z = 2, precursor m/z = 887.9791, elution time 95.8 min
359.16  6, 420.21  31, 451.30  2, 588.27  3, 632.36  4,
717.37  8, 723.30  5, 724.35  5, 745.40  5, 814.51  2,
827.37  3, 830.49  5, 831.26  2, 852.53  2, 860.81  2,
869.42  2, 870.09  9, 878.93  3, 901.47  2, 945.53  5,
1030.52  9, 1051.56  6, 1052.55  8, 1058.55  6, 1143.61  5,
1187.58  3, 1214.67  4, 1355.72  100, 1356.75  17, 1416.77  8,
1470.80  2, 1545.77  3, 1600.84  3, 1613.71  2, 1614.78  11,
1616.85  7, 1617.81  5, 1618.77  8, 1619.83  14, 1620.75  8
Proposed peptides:
* (tmtpro)-DPAEIAEIASDLAR, probability 0.99
Chemical formula: C70[13C]7H128N18[15N]2O27
Bonds covered: 10 of 13
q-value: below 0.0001
From protein: HTH domain of SpoOJ/ParA/ParB/repB family protein (KY5_1692, A0A291Q4K7)
Residues: 198-211
Protein's organism: Streptomyces formicae
Order taken from the database: P2-A3, S10-D11, L12-A13
Ions assigned:
m/z 359.16: y3
m/z 420.21: b1
m/z 588.27: b3
m/z 632.36: y6
m/z 717.37: b4
m/z 745.40: y7
m/z 830.49: b5
m/z 878.93: precursor-H2O++
m/z 901.47: b6
m/z 945.53: y9
m/z 1030.52: b7
m/z 1058.55: y10
m/z 1143.61: b8
m/z 1187.58: y11
m/z 1214.67: b9
m/z 1355.72: y13
m/z 1356.75: y13 13C
m/z 1416.77: b11
m/z 1600.84: b13

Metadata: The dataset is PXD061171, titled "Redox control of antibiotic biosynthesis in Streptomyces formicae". Biological source: Streptomyces formicae. The sample: material: whole-cell biomass; medium: SFM agar; time: 5 days growth. Digest: trypsin. The instrument was Orbitrap Eclipse, and the fragmentation method was CID. MS2 resolution: low (0.5 m/z tolerance).